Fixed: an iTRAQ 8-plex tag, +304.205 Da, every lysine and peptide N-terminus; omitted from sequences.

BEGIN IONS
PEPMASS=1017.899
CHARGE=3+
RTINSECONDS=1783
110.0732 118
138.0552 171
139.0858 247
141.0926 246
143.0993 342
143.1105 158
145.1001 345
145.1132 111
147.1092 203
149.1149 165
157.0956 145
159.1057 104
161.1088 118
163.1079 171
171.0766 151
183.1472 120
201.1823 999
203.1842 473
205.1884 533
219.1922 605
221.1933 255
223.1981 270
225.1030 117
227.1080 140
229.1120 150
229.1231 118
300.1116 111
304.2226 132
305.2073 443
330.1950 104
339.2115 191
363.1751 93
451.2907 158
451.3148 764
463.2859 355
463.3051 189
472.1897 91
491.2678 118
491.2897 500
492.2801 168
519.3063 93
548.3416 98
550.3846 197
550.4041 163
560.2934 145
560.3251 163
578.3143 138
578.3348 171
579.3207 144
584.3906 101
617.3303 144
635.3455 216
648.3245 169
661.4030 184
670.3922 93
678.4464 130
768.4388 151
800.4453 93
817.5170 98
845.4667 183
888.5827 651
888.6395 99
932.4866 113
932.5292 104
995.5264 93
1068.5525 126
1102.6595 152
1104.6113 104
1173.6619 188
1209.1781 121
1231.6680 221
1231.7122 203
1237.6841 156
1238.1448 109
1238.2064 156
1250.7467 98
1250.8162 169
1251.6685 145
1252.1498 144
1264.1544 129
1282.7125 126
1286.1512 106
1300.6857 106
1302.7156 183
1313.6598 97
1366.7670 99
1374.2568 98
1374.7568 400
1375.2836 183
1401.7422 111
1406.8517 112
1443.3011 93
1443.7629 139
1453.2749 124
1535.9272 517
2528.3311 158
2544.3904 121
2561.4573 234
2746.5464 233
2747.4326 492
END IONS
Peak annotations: 451.31: y1 +K, 550.38: y2 +V, 678.45: y3 +Q, 888.58: y5 +PL, 1250.75: y8 +PQH, 1406.85: y9 +R, 768.44: y10^2+ +E, 1209.18: y18^2+, 1237.68: y19^2+ +G, 491.29: b1 +W, 578.31: b2 +S, 635.35: b3 +G, 845.47: b5 +PL, 932.53: b6 +S, 1173.66: b8 +LQ, 1302.72: b9 +E, 1401.74: b10 +V, 1251.67: b19^2+, 995.53: y14-17^2+, 2544.39: y20-17, 617.33: b3-18, 463.31: a1, 363.18: int(PQH), 110.07: imm H
Putative peptide: WSGPLSLQEVDERPQHPLQVK
Assignment confidence: high, 99%
Modified residues: only the fixed ones; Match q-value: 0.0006; Species: Felis catus; Measured neutral mass: 3050.675 Da

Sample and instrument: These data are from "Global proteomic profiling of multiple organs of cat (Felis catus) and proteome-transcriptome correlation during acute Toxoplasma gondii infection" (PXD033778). Sampled organism(s): Felis catus. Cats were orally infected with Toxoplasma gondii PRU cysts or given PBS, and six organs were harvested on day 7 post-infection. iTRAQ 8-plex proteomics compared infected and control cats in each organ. Sample details: time: 7 days post-infection. The protease used was trypsin. For these measurements the instrument was TripleTOF 5600.